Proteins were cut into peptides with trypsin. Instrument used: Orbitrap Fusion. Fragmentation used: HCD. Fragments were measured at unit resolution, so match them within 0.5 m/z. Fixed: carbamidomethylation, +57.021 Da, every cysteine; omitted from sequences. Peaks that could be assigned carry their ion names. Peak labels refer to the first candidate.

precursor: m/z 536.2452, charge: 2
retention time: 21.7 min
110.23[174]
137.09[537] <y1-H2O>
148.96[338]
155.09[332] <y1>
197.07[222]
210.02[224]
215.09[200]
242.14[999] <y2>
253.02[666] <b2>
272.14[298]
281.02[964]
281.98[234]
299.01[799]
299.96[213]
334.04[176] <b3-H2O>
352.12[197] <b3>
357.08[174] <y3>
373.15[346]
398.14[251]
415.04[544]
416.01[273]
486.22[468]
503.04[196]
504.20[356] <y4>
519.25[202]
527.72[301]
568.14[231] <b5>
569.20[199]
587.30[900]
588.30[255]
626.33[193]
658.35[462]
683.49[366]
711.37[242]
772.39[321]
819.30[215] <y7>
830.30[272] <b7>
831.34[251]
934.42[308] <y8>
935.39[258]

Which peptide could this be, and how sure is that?
HDVTDFDSK(+8)
Confidence: almost certain